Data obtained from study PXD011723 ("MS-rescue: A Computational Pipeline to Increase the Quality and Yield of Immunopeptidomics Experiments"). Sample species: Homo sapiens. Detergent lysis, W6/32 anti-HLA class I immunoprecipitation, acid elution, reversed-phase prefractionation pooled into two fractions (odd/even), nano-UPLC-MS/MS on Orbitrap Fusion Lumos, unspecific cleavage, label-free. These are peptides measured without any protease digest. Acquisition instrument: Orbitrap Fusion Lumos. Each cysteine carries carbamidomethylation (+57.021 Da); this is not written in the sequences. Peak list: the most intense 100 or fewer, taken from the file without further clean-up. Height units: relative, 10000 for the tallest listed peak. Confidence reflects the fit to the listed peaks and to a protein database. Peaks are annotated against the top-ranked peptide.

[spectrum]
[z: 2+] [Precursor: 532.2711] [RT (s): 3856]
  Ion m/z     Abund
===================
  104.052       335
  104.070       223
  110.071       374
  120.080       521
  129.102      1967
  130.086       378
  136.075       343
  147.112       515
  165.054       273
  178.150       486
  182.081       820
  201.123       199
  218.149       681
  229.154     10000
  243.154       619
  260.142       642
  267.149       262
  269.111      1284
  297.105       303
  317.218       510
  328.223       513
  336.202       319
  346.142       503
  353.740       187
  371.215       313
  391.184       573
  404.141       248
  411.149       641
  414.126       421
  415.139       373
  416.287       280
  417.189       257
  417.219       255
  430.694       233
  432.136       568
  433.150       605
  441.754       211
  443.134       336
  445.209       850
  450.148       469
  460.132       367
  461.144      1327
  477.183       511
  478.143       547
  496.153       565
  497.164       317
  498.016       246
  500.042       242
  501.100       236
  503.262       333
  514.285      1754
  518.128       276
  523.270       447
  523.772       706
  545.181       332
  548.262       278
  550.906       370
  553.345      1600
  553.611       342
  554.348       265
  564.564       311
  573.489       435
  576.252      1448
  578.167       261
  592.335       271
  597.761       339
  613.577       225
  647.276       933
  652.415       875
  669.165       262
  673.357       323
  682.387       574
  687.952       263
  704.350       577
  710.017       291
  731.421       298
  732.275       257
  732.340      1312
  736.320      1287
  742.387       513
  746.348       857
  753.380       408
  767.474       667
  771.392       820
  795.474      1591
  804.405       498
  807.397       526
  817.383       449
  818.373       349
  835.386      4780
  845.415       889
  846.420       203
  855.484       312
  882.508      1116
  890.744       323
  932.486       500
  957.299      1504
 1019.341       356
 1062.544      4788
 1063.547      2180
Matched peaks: y2 +PL 229.15; y3 +V 328.22; y6 +PTM[Oxidation] 673.36; y7 +M 804.41; y8 +K 932.49; b2 +MK 260.14; b3 +M 391.18; b6 +PTM[Oxidation] 736.32; b7 +V 835.39; b7-64 771.39; b7-18 817.38; prec-18^2+ 523.27; internal PTM[Oxidation] 346.14; internal PTM[Oxidation]V 445.21; internal MPTM[Oxidation] 477.18; imm(M) 104.05
Match: MKMPTM[Oxidation]VPL (confidence 0.99)
Mods: oxidation on M6
Molecular formula: C46H82N10O12S3
Theoretical neutral mass: 1062.5276 Da
Cleavages seen: 5 of 8
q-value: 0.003
Measured neutral mass: 1062.528 Da